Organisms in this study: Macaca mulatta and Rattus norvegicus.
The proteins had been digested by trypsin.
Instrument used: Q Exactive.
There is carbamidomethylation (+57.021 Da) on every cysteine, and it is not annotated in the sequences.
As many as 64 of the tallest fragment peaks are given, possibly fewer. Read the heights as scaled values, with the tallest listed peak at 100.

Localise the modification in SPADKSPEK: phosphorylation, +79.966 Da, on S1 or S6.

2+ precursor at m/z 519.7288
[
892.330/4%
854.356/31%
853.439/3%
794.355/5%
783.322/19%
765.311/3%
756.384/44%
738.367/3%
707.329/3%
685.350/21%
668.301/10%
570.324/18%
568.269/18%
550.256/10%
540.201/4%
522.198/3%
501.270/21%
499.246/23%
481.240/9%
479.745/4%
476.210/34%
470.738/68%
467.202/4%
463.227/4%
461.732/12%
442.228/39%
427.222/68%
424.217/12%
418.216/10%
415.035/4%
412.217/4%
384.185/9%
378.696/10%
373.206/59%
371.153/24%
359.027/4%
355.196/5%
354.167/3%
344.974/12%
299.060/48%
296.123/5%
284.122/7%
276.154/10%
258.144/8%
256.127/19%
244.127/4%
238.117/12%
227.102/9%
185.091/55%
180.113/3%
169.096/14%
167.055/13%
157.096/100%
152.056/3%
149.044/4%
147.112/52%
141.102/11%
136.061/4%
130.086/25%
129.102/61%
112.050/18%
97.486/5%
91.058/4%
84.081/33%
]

Modification site S6, peptide SPADKS[Phospho]PEK. Agreement with b2 at 185.091, y8^2 at 476.210 and y7 at 854.356 is found for S6 but not for S1.

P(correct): 0.99
Marked peaks: 147.112: y1 +K, 276.154: y2 +E, 373.206: y3 +P, 540.201: y4 +S[Phospho], 668.301: y5 +K, 783.322: y6 +D, 854.356: y7 +A, 476.210: y8^2 +P, 185.091: b2 +SP, 256.127: b3 +A, 371.153: b4 +D, 499.246: b5 +K, 892.330: b8 +S[Phospho]PE, 129.102: y1-18, 130.086: y1-17, 258.144: y2-18, 355.196: y3-18, 442.228: y4-98, 522.198: y4-18, 570.324: y5-98, 685.350: y6-98, 765.311: y6-18, 756.384: y7-98, 378.696: y7-98^2, 853.439: y8-98, 427.222: y8-98^2, 467.202: y8-18^2, 238.117: b3-18, 481.240: b5-18, 568.269: b6-98, 794.355: b8-98, 157.096: a2, 470.738: parent-98^2, 141.102: internal-PA-28, 169.096: internal-PA, 227.102: internal-PE, 244.127: internal-DK, 284.122: internal-PAD, 412.217: internal-PADK, 84.081: imm K-17